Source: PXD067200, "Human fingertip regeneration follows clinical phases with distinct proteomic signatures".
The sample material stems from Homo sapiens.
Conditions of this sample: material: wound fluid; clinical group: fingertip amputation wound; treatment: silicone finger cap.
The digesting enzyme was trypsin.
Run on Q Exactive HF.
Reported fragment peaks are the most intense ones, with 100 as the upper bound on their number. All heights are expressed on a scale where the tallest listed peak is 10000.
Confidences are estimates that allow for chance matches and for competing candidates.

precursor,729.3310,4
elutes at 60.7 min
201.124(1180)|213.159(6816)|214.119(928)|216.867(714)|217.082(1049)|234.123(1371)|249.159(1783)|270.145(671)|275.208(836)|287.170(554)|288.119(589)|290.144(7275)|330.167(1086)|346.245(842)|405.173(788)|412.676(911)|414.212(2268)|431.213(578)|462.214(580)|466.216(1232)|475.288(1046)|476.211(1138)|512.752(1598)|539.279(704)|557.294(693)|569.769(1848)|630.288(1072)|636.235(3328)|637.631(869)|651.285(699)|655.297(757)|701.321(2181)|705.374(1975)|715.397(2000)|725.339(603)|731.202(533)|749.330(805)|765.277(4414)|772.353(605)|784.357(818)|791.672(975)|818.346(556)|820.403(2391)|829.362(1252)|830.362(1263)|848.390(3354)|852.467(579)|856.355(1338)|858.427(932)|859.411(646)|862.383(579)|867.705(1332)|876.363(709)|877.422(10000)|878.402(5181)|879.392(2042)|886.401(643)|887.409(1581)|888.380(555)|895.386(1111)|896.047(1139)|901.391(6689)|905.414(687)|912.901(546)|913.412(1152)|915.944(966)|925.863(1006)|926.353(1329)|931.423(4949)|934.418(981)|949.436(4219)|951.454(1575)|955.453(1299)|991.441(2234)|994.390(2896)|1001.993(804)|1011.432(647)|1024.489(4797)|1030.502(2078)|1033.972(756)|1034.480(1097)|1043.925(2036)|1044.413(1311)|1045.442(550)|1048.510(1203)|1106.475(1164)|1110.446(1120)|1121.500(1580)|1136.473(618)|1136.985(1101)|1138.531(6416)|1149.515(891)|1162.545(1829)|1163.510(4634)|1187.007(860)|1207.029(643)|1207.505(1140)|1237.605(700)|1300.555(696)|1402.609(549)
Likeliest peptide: LVTDLTK(cam)VHTEC(cam)C(cam)HGDLLEC(cam)ADDR (moderate)
Ion assignments:
b2	213.159
y2	290.144
TDL internal	330.167
y3	405.173
TDLT internal	431.213
y4	476.211
y5	636.235
y6	765.277
y19+++	791.672
y20+++	829.362
y21+++	867.705
y22+++	901.391
y15++	925.863
y23+++	934.418
y8	991.441
y16++	994.390
y17++	1043.925
y9	1106.475
y18++	1136.473
y10	1163.510
y19++	1187.007
y11	1300.555